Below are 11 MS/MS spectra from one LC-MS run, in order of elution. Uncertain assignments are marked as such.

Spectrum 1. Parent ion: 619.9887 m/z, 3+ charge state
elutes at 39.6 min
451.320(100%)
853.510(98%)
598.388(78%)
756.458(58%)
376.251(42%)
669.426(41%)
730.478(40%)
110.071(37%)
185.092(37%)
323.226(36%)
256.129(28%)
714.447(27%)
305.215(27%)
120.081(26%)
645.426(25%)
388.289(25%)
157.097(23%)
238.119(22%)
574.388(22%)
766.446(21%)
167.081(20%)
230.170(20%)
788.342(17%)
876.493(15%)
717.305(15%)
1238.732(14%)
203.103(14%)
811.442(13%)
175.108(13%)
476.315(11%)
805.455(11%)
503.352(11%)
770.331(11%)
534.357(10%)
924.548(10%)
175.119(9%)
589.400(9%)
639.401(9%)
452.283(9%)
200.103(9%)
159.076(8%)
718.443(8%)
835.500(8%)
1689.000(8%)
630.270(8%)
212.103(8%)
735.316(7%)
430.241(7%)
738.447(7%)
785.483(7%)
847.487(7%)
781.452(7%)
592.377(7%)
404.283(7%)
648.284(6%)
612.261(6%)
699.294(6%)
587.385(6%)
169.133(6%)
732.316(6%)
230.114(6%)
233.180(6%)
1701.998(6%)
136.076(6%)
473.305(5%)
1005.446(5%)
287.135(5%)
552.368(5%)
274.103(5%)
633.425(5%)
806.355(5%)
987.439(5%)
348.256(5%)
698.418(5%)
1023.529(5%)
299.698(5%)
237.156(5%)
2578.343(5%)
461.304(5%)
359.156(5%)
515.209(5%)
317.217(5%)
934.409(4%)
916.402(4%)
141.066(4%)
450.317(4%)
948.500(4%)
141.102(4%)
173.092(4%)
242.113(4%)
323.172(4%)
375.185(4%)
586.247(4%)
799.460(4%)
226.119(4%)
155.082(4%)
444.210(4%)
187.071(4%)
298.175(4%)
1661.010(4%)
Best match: TTATSGESAQAPSAFK[+304.2071] - 99%
Fragment annotation: F immonium (120.081); int(SA-H2O) (141.066); int(TA-H2O) (155.082); int(SA) (159.076); int(TA) (173.092); a2 (175.108); b2-H2O (185.092); int(GE) (187.071); int(AQ) (200.103); b2 (203.103); b3-H2O (256.129); int(SGE) (274.103); int(SAQ) (287.135); y2++ (299.698); tag ion (305.215); b4 (375.185); b5-H2O (444.210); y1 (451.320); y2 (598.388); b7-H2O (630.270); b7 (648.284); y3 (669.426); b8-H2O (717.305); b8 (735.316); y4-H2O (738.447); y4 (756.458); b9-H2O (788.342); b9 (806.355); y5-H2O (835.500); y5 (853.510); b10-H2O (916.402); y6 (924.548); b10 (934.409); b11-H2O (987.439); b11 (1005.446)

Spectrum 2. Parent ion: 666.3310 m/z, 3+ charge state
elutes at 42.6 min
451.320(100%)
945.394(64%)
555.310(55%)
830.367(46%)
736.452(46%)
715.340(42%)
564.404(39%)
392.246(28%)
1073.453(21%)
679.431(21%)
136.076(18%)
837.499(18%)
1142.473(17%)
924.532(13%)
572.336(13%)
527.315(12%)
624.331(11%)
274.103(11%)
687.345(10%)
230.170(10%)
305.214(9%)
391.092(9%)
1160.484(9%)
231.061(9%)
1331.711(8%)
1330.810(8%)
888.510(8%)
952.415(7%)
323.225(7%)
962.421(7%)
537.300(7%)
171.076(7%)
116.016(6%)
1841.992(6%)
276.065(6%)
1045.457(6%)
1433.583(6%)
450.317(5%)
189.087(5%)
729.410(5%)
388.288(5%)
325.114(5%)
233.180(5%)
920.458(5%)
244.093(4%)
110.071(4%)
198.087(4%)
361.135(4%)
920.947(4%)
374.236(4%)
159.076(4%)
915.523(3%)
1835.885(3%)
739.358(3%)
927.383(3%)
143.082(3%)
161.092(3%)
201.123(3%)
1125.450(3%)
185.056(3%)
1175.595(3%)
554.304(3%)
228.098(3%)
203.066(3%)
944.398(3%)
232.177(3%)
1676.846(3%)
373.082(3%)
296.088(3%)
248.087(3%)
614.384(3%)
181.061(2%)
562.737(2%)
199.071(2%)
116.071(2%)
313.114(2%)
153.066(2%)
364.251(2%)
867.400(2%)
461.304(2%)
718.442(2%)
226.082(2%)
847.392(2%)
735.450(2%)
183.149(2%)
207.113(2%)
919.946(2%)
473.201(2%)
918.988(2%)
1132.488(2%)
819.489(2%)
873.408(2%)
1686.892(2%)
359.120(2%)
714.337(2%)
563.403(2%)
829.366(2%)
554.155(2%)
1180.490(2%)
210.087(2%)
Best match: [+304.2071]-SYC[+57.0215]N[+0.9840]DQSTGDIK[+304.2071] - 99%
Fragment annotation: Y immonium (136.076); int(TG) (159.076); int(ST-CO) (161.092); int(ST-H2O) (171.076); int(ST) (189.087); int(N[+0.9840]D-CO) (203.066); int(N[+0.9840]D) (231.061); int(DQ) (244.093); int(TGD) (274.103); int(C[+57.0215]N[+0.9840]) (276.065); tag ion (305.214); int(N[+0.9840]DQ) (359.120); int(STGD) (361.135); a1 (364.251); int(C[+57.0215]N[+0.9840]D) (391.092); b1 (392.246); y1 (451.320); a2 (527.315); b2-H2O (537.300); int(YC[+57.0215]N[+0.9840]D) (554.155); b2 (555.310); y2 (564.404); y3 (679.431); a3 (687.345); b3 (715.340); y4-H2O (718.442); y4 (736.452); y5-H2O (819.489); b4 (830.367); y5 (837.499); y6 (924.532); b5-H2O (927.383); b5 (945.394); a6 (1045.457); b6 (1073.453); a7 (1132.488); b7-H2O (1142.473); b7 (1160.484); b10 (1433.583)

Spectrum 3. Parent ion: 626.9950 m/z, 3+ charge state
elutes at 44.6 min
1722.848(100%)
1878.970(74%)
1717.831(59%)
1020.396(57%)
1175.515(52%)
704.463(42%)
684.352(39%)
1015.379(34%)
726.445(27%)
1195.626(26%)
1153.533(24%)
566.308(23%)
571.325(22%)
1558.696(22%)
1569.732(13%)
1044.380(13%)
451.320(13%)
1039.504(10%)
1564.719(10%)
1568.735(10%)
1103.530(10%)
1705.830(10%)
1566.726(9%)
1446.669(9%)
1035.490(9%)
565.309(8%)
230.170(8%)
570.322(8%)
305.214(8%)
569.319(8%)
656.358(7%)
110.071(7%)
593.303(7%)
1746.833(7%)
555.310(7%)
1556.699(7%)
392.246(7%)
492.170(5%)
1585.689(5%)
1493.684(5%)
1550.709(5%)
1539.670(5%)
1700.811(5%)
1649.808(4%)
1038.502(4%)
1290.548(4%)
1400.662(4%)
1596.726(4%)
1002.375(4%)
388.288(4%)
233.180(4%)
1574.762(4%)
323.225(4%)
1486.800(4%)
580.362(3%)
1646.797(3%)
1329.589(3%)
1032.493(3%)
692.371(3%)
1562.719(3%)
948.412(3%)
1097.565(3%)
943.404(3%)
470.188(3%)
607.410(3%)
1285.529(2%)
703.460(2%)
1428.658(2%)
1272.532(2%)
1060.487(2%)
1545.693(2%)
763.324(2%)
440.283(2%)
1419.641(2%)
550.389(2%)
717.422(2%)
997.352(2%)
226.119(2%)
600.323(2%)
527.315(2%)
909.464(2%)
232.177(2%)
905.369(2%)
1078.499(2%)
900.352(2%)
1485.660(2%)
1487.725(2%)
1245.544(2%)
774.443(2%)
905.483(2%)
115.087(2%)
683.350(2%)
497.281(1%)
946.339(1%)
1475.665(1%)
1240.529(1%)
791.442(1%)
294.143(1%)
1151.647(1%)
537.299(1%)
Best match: [+304.2071]-SYEPQEDPGVK[+304.2071] plus a sodium ion in place of a proton (+21.982 Da), site not determined - 90%
Fragment annotation: tag ion (305.214); b1 (392.246); y1 (451.320); int(PQED[+21.9819]) (492.170); a2 (527.315); b2-H2O (537.299); y2 (550.389); b2 (555.310); y3 (607.410); a3 (656.358); b3 (684.352); y4 (704.463); b5 (909.464); b6 (1038.502); b7 (1175.515); y8 (1195.626); b9 (1329.589); a10 (1400.662); b10 (1428.658); y10 (1487.725); p (1878.970)

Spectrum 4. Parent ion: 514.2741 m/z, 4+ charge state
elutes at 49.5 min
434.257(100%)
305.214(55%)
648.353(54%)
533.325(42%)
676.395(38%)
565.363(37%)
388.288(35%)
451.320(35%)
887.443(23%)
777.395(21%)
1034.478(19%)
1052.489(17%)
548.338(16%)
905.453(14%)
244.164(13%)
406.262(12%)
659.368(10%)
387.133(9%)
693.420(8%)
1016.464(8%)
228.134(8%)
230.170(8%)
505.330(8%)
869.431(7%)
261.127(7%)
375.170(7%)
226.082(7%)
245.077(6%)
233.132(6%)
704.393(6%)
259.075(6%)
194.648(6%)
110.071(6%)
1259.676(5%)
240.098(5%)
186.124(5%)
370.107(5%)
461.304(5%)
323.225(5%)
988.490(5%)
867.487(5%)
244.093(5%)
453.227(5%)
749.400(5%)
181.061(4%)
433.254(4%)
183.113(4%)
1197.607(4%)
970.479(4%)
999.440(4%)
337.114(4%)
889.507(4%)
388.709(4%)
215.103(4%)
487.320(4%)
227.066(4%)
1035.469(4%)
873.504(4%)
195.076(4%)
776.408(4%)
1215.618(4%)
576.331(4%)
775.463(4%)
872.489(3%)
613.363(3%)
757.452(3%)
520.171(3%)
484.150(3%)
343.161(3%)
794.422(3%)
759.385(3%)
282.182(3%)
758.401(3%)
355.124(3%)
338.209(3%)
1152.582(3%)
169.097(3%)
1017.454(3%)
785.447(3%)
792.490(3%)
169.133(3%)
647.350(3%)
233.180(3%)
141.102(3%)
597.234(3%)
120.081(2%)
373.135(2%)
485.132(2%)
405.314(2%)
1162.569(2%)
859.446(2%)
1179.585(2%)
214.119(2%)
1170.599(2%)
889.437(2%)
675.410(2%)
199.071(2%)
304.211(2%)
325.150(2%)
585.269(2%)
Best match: unidentified

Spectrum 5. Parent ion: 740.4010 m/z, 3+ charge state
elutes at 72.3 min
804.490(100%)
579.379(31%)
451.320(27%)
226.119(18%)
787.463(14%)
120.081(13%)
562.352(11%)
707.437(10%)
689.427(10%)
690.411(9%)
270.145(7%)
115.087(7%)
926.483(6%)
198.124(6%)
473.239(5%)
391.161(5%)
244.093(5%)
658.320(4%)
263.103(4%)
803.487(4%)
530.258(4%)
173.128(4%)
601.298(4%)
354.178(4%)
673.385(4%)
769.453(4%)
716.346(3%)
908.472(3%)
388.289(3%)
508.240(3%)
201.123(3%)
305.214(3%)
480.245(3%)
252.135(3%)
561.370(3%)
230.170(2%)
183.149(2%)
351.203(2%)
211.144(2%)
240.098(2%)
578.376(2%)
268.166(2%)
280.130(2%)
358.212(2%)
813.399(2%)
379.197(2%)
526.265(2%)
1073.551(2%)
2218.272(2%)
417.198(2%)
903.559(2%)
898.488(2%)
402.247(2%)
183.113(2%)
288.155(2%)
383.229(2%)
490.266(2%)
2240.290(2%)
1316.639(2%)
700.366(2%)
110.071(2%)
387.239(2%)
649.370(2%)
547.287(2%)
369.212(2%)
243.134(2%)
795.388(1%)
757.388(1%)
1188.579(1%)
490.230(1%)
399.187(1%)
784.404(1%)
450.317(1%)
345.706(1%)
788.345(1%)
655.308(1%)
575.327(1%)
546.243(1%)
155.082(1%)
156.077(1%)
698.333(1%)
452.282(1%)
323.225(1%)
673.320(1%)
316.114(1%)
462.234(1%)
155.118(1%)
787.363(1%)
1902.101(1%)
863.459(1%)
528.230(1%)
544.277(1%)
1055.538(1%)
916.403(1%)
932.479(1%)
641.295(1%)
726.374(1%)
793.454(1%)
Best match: LSSIEEGPLFDQVPQQK[+304.2071] - 99%
Fragment annotation: F immonium (120.081); int(GP) (155.082); a2 (173.128); b2-H2O (183.113); int(PL-CO) (183.149); int(PQ-CO) (198.124); b2 (201.123); int(PL) (211.144); int(PQ) (226.119); int(IE) (243.134); int(DQ) (244.093); int(FD) (263.103); int(GPL) (268.166); b3-H2O (270.145); b3 (288.155); tag ion (305.214); int(EEG) (316.114); y3-NH3++ (345.706); int(PQQ) (354.178); int(PLF) (358.212); b4-H2O (383.229); int(FDQ) (391.161); int(SSIE) (417.198); y1 (451.320); y5++ (452.282); int(PLFD) (473.239); int(FDQV) (490.230); y2-H2O (561.370); y2-NH3 (562.352); y2 (579.379); int(PLFDQ) (601.298); y3-H2O (689.427); y3-NH3 (690.411); b7-H2O (698.333); int(PLFDQV) (700.366); y3 (707.437); b7 (716.346); y4-NH3 (787.463); b8-H2O (795.388); y4 (804.490); b8 (813.399); a9 (898.488); y5 (903.559); b9-H2O (908.472); b9 (926.483); b10-H2O (1055.538); b10 (1073.551); b11 (1188.579); b12 (1316.639)

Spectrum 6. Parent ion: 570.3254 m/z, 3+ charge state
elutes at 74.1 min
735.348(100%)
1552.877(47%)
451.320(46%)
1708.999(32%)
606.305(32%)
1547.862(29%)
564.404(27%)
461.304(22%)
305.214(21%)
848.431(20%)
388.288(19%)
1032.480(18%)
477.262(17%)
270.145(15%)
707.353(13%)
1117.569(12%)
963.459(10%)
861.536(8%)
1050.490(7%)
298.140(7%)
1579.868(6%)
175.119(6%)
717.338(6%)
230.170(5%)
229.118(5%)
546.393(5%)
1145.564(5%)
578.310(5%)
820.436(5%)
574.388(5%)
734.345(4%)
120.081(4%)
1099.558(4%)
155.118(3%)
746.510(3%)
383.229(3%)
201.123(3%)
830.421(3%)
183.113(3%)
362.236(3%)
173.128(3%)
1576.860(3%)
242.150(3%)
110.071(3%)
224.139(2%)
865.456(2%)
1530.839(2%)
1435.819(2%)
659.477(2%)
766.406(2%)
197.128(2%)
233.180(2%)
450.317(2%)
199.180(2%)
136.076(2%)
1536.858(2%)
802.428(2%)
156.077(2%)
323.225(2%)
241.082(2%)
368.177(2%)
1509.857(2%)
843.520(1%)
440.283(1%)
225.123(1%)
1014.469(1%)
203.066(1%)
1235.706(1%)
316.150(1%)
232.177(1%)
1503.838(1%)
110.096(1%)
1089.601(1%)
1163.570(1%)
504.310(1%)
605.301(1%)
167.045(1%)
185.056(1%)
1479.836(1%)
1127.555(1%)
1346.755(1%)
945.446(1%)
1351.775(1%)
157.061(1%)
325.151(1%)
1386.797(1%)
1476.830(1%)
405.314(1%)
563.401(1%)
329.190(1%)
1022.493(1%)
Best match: not identified

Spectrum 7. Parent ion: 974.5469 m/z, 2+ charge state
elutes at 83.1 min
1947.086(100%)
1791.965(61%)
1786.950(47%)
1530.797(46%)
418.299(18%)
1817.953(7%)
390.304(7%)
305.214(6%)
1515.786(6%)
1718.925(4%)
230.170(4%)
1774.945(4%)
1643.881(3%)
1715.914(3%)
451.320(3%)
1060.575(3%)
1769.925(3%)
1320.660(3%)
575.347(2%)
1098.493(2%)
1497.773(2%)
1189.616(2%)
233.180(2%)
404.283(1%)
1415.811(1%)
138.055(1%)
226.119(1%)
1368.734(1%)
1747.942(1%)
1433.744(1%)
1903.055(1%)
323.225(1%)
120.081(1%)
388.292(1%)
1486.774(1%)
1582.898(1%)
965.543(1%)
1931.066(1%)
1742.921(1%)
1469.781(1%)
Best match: [+304.2071]-LPLMEC[+57.0215]VQVTK[+304.2071] and a sodium ion in place of a proton (+21.982 Da), position not fixed by the fragments - 90%
Fragment annotation: tag ion (305.214); a1 (390.304); b1 (418.299); y1 (451.320); p-H2O++ (965.543); y7 (1189.616); y8 (1320.660); y9 (1433.744); a10 (1469.781); b10 (1497.773); y10 (1530.797)

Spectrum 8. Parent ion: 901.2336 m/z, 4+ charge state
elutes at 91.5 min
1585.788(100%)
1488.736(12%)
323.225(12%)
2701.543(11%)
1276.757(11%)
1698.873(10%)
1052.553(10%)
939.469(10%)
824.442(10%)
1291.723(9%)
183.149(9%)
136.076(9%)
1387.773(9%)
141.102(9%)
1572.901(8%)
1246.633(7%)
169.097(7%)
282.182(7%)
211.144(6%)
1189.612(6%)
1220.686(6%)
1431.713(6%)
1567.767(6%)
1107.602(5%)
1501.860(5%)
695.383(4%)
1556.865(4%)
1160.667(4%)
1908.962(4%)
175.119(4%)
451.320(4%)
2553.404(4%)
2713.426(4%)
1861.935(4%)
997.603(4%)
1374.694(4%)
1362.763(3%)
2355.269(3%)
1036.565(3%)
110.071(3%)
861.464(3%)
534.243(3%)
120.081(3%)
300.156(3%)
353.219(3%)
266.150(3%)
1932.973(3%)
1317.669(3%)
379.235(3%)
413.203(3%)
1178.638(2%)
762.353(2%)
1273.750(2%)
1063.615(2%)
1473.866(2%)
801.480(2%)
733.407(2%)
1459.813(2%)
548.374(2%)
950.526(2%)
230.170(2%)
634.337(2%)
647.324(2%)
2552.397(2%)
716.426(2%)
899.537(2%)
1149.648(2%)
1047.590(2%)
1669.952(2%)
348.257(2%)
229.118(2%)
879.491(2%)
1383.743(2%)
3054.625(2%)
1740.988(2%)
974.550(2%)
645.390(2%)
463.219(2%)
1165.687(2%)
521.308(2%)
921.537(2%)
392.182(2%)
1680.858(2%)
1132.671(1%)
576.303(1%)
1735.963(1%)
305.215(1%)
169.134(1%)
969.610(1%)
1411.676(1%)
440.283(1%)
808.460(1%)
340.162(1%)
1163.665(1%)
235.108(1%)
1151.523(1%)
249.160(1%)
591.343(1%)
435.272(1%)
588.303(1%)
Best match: [+304.2071]-PAPLAAGSPVYLDLAYLPGGGAGHLDQNFFLR - 99%
Fragment annotation: H immonium (110.071); F immonium (120.081); Y immonium (136.076); int(AP-CO) (141.102); int(AP) (169.097); y1 (175.119); int(PL-CO) (183.149); int(PL) (211.144); int(LD) (229.118); int(AY) (235.108); int(APL) (282.182); int(DLA) (300.156); tag ion (305.215); int(PGGGA) (340.162); int(APLA) (353.219); int(YLD) (392.182); y3 (435.272); int(DLAY) (463.219); int(PVYLD) (588.303); y6 (824.442); y7 (939.469); y8 (1052.553); b10 (1165.687); y9 (1189.612); y10 (1246.633); y11 (1317.669); y12 (1374.694); y13 (1431.713); y14 (1488.736); b13 (1556.865); y15-H2O (1567.767); y15 (1585.788); b14 (1669.952); y16-H2O (1680.858); y16 (1698.873); b15 (1740.988); y17 (1861.935); y18 (1932.973)

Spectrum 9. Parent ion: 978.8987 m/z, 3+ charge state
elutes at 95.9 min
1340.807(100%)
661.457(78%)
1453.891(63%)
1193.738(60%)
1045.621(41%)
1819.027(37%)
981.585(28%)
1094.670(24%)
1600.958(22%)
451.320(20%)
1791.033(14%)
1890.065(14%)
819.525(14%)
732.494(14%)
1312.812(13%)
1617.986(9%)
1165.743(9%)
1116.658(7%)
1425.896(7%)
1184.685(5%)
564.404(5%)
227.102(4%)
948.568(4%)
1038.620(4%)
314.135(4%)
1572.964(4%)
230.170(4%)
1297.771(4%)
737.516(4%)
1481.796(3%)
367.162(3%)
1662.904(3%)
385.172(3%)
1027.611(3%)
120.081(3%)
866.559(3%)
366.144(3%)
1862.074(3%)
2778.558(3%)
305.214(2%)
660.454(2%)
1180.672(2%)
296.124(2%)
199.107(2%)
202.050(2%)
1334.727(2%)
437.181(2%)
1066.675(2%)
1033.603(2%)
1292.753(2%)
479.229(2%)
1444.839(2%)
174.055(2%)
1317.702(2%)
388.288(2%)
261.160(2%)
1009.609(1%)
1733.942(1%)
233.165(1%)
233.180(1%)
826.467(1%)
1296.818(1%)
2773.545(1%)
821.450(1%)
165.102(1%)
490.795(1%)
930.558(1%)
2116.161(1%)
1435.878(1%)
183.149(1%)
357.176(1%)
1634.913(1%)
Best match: [+304.2071]-K[+304.2071]EDLVFIFW[+31.9898]APESAPLK[+304.2071] - 90%
Fragment annotation: F immonium (120.081); int(PE-CO) (199.107); int(PE) (227.102); int(FI-CO) (233.165); int(FI) (261.160); int(PES-H2O) (296.124); tag ion (305.214); int(PES) (314.135); int(FW[+31.9898]) (366.144); int(APES) (385.172); int(FW[+31.9898]A) (437.181); y1 (451.320); int(IFW[+31.9898]) (479.229); y2 (564.404); y3 (661.457); y4 (732.494); b1 (737.516); y5 (819.525); b2 (866.559); y6-H2O (930.558); y6 (948.568); b3 (981.585); y7-H2O (1027.611); y7 (1045.621); a4 (1066.675); b4 (1094.670); y8 (1116.658); a5 (1165.743); b5 (1193.738); a6 (1312.812); y9-NH3 (1317.702); y9 (1334.727); b6 (1340.807); a7 (1425.896); b7-H2O (1435.878); b7 (1453.891); y10 (1481.796); a8 (1572.964); b8 (1600.958); a9 (1791.033); b9 (1819.027); a10 (1862.074); b10 (1890.065); b12 (2116.161)

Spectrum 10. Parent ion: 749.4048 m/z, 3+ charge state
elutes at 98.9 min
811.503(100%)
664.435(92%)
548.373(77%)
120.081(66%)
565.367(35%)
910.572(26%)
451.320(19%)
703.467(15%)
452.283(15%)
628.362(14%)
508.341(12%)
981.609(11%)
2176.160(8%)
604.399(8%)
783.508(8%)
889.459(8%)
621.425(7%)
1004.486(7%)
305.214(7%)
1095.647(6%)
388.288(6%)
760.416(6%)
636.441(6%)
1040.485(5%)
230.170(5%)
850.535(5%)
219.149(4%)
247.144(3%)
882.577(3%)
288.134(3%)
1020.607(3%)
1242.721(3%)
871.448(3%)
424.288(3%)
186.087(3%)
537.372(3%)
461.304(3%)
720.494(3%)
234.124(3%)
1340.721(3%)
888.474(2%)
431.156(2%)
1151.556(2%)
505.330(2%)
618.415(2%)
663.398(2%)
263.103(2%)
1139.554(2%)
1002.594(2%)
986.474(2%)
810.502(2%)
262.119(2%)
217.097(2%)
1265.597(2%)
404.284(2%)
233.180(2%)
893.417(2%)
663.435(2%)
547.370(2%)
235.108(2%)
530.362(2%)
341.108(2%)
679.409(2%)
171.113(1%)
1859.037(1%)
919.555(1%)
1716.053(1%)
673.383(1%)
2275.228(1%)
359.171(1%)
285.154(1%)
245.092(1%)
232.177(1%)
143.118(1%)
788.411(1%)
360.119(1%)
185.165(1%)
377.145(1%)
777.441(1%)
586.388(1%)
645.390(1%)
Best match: [+304.2071]-FLVFVANFDEN[-17.0265]DPK[+304.2071] - 55%
Fragment annotation: F immonium (120.081); int(VA-CO) (143.118); int(VA) (171.113); int(AN) (186.087); int(VF-CO) (219.149); int(NF-CO) (234.124); int(FD-CO) (235.108); int(VF) (247.144); int(NF) (262.119); int(FD) (263.103); int(VAN) (285.154); tag ion (305.214); int(NFD) (377.145); a1 (424.288); y1 (451.320); b1 (452.283); y2-H2O (530.362); a2 (537.372); y2 (548.373); b2 (565.367); a3 (636.441); y3-H2O (645.390); y3 (663.398); b3 (664.435); y4 (760.416); a4 (783.508); b4 (811.503); y5-H2O (871.448); a5 (882.577); y5 (889.459); b5 (910.572); b6 (981.609); y6-H2O (986.474); y6 (1004.486); b7 (1095.647); y7 (1151.556); b8 (1242.721); y8 (1265.597); b9-NH3 (1340.721)

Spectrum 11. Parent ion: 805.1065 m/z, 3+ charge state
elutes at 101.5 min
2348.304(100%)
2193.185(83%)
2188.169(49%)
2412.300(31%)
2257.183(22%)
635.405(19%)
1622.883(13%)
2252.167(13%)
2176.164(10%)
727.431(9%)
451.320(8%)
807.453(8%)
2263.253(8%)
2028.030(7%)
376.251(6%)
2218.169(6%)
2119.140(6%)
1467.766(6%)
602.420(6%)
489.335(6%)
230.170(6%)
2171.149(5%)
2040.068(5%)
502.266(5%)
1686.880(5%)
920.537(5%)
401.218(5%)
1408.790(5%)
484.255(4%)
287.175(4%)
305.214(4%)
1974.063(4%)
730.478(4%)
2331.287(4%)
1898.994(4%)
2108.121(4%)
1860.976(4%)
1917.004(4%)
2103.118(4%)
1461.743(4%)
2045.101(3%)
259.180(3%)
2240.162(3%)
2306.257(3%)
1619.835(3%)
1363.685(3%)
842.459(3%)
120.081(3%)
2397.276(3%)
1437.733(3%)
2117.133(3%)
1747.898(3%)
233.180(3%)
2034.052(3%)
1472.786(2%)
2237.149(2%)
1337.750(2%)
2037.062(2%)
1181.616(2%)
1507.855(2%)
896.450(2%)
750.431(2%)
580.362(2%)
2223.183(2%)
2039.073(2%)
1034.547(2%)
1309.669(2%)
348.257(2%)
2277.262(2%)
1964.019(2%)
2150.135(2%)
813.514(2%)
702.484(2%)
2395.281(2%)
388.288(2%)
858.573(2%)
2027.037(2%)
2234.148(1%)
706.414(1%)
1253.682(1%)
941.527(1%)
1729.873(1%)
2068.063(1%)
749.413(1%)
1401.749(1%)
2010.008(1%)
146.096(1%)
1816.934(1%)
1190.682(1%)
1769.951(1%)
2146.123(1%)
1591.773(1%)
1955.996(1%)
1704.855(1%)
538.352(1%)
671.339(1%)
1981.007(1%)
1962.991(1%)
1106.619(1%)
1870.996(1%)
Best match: no reliable match

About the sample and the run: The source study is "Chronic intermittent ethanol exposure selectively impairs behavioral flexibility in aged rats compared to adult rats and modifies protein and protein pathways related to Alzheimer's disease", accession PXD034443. The sample was obtained from Rattus norvegicus. Sample conditions: material: hippocampus; time: young adult (8 weeks old at start); tmt mix: ethanol gavage and water gavage rats; fraction: 15. The digesting enzyme was trypsin. Which instrument? Q Exactive HF.